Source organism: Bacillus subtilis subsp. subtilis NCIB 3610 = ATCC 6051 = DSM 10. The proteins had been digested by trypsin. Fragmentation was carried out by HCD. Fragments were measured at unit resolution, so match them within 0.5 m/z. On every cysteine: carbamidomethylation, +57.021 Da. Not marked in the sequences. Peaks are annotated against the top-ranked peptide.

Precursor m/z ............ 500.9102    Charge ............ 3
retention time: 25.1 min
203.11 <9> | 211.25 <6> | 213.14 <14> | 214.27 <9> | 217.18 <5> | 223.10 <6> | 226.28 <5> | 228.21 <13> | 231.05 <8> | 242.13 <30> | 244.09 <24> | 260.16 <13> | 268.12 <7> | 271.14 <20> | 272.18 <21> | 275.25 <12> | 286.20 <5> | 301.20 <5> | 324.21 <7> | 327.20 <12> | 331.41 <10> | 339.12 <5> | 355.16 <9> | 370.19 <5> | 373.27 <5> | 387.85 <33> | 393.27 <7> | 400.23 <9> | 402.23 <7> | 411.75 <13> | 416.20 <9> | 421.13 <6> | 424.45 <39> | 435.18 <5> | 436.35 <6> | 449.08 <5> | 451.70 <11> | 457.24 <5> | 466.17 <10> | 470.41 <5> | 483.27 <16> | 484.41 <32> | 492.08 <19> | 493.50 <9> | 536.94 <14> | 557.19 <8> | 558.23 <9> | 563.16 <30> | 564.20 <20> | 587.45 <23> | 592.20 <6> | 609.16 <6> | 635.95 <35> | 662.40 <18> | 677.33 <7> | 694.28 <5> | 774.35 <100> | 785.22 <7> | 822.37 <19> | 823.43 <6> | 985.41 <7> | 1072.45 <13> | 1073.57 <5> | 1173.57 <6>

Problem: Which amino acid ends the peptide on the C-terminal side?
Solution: It is lysine (K).

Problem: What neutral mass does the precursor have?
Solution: The expression (m/z − 1.00728) × 3 evaluates to 1499.709 Da.

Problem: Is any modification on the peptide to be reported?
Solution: Nope.

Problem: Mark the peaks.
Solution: 244.09 is y2, 400.23 is y3, 563.16 is y4, 662.40 is y5, 822.37 is y6, 411.75 is y6²⁺, 985.41 is y7, 493.50 is y7²⁺, 1072.45 is y8, 536.94 is y8²⁺, 1173.57 is y9, 587.45 is y9²⁺, 635.95 is y10²⁺, 424.45 is y10³⁺, 231.05 is b2, 677.33 is y11-H2O²⁺, 203.11 is a2, 823.43 is y6 M+1, 1073.57 is y8 M+1

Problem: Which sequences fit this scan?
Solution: ETPTSYCVYRPK
Estimated confidence: confident

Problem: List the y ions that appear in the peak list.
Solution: y2, y3, y4, y5, y6, y7, y8, y9 and y10.

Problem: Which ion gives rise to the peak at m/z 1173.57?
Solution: It is y9 at m/z 1173.57: the last 9 residues (TSYCVYRPK), charge 1+.

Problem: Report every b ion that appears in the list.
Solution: b2.

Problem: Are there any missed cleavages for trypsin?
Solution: No missed cleavages.